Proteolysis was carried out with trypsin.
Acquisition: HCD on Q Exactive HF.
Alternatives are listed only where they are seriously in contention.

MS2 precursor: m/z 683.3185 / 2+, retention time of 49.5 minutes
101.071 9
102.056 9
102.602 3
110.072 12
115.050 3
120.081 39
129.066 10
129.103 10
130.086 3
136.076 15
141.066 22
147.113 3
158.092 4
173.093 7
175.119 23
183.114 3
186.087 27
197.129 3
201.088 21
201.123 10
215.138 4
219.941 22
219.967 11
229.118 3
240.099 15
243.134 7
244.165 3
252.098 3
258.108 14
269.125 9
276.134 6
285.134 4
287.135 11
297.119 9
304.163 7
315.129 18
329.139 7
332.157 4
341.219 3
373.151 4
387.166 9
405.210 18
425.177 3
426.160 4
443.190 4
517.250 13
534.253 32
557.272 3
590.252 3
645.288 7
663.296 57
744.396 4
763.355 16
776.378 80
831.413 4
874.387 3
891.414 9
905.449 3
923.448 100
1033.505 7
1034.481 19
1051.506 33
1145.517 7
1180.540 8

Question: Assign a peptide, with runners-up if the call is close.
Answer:
* GGAEQFLEETER, 99%

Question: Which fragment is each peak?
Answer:
175.119	y1
304.163	y2
405.210	y3
534.253	y4
663.296	y5
776.378	y6
923.448	y7
1051.506	y8
1180.540	y9
115.050	b2
186.087	b3
315.129	b4
443.190	b5
590.252	b6
287.135	y2-17
645.288	y5-18
1033.505	y8-18
1034.481	y8-17
517.250	y8-18(2+)
297.119	b4-18
425.177	b5-18
426.160	b5-17
158.092	a3
129.066	internal GA
173.093	internal AE-28
201.088	internal AE
215.138	internal LE-28
240.099	internal EQ-18
243.134	internal LE
258.108	internal EQ
276.134	internal QF
101.071	imm(Q)
102.056	imm(E)
120.081	imm(F)